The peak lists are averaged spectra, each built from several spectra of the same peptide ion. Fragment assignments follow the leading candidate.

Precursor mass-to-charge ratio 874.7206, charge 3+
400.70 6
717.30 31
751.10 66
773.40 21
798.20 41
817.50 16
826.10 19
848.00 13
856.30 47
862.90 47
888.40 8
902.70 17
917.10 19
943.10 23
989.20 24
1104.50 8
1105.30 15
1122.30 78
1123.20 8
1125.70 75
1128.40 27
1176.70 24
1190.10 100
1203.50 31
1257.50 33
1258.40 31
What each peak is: y8 = 773.40, y10 = 989.20, y12 = 1203.50, y15²⁺ = 751.10, y19²⁺ = 917.10, b12 = 1122.30, b17²⁺ = 817.50, b24²⁺ = 1125.70, b25²⁺ = 1190.10, b12-H2O = 1104.50, b12-NH3 = 1105.30, b12 13C = 1123.20
Peptide call: AEANDAAM(ox)SSSAPTVDVSEGNSAAEPK (confidence 0.60)

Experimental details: Sample species: Schizosaccharomyces pombe. Acquired with CID fragmentation. Fragments were measured at unit resolution, so match them within 0.5 m/z.